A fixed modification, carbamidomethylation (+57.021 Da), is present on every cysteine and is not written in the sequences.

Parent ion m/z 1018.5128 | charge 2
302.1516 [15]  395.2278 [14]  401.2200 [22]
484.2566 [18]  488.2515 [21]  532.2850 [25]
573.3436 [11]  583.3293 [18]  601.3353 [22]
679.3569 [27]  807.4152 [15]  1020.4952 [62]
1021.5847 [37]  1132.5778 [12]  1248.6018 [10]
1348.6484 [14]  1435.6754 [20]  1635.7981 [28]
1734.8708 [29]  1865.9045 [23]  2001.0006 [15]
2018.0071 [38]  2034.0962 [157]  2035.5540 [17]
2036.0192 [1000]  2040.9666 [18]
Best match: GLMVSLSTDDPLQFHFTK
Assignment confidence: 99%
Modifications: none
Precursor mass error: +1.3 ppm
Cleavages seen: 11 of 17
Source protein: AMP deaminase 2 (Ampd2, Q9DBT5)
Location: 702-719
Species: Mus musculus
Order not fixed by the main ion series: G1-L2, T8-D9, D10-L12, F16-K18
Interpreted peaks:
395.2278  y3
532.2850  y4
679.3569  y5
807.4152  y6
1132.5778  y9
1348.6484  y11
1435.6754  y12
1635.7981  y14
1734.8708  y15
1865.9045  y16
302.1516  b3
401.2200  b4
488.2515  b5
601.3353  b6
583.3293  b6-H2O
573.3436  a6
2036.0192  parent

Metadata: The sample derives from Mus musculus. Experimental condition: treatment: proximity-dependent biotinylation of Lima1 interactors; extract: anti-biotin antibody enrichment of biotinylated peptides. The proteins were cleaved with trypsin. The instrument was timsTOF Pro. Where isotope peaks gave a fragment's charge, it was converted to its singly charged m/z.